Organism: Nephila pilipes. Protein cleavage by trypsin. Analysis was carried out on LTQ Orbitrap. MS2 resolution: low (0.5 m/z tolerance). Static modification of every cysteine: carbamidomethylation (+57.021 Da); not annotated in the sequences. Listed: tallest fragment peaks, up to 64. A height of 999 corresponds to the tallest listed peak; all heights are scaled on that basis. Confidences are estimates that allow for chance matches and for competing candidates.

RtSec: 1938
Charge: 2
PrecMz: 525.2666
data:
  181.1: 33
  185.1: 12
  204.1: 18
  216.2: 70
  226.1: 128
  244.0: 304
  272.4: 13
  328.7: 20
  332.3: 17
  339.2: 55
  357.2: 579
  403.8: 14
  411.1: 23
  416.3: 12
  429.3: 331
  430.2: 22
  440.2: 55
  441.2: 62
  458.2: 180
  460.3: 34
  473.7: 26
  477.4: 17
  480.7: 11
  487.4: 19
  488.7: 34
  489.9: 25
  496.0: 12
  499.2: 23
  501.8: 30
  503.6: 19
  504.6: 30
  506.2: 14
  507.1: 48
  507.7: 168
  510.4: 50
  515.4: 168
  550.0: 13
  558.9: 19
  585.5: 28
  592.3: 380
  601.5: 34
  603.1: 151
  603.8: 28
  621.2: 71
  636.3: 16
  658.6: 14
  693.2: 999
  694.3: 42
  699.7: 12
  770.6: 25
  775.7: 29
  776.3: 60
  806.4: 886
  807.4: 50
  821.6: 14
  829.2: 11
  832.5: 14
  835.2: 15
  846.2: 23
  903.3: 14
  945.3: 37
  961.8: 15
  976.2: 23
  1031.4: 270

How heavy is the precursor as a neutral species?
The calculation (m/z − 1.00728) × 2 returns 1048.519 Da.

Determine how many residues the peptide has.
It contains 9 residues.

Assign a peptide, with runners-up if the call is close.
  NEITYPQGK 0.99

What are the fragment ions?
693.2 [y6], 806.4 [y7], 357.2 [b3], 592.3 [y5], 429.3 [y4], 244.0 [b2], 458.2 [b4], 603.1 [b5-H2O], 226.1 [b2-H2O], 621.2 [b5], 216.2 [a2], 441.2 [b4-NH3], 339.2 [b3-H2O], 440.2 [b4-H2O], 807.4 [y7 isotope], 694.3 [y6 isotope], 846.2 [b7], 204.1 [y2]

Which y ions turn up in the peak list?
y2, y4, y5, y6 and y7.

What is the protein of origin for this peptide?
Oxygen-dependent choline dehydrogenase (betA, A0A8X6T7V6), residues 111 to 119; it is shared, with other genes numbering 1.

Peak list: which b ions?
b2, b3, b4, b5 and b7.